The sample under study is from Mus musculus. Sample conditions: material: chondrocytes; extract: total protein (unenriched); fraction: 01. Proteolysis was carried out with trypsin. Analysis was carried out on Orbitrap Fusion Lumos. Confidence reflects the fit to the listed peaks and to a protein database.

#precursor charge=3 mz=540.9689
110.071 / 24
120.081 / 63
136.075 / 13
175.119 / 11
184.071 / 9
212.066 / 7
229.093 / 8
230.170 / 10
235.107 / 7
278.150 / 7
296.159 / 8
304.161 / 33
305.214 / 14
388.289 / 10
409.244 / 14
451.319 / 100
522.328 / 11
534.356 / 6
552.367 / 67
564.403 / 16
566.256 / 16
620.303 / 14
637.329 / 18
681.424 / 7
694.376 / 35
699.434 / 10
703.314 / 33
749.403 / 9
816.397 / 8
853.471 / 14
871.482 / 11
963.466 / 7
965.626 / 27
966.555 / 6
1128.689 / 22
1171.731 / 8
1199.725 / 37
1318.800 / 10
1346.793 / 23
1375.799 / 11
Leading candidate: NNPPTLIGDFTK[TMTpro]
Probability correct: 99%
Modified residues: a TMTpro tag on K12 | Elemental formula: C67[13C]7H118N16[15N]2O22 | Calculated mass: 1619.8844 Da | Precursor error: +0.3 ppm | Backbone bonds with an ion: 6 of 11 | From protein: Serine/threonine-protein kinase 26 (Stk26, Q99JT2) | Protein's organism: Mus musculus | Measured neutral mass: 1619.885 Da | Order not fixed by the main ion series: P3-L6, G8-D9
Annotation:
110.071 / 24 <?>
120.081 / 63 <immonium F>
136.075 / 13 <?>
175.119 / 11 <?>
184.071 / 9 <?>
212.066 / 7 <b2-NH3>
229.093 / 8 <b2>
230.170 / 10 <?>
235.107 / 7 <?>
278.150 / 7 <PPT-H2O internal>
296.159 / 8 <PPT internal>
304.161 / 33 <?>
305.214 / 14 <intact tag>
388.289 / 10 <?>
409.244 / 14 <PPTL internal>
451.319 / 100 <y1>
522.328 / 11 <PPTLI internal>
534.356 / 6 <y2-H2O>
552.367 / 67 <y2>
564.403 / 16 <?>
566.256 / 16 <?>
620.303 / 14 <b6-NH3>
637.329 / 18 <b6>
681.424 / 7 <y3-H2O>
694.376 / 35 <?>
699.434 / 10 <y3>
703.314 / 33 <?>
749.403 / 9 <?>
816.397 / 8 <?>
853.471 / 14 <y5-H2O>
871.482 / 11 <y5>
963.466 / 7 <?>
965.626 / 27 <?>
966.555 / 6 <y6-H2O>
1128.689 / 22 <?>
1171.731 / 8 <?>
1199.725 / 37 <?>
1318.800 / 10 <?>
1346.793 / 23 <?>
1375.799 / 11 <?>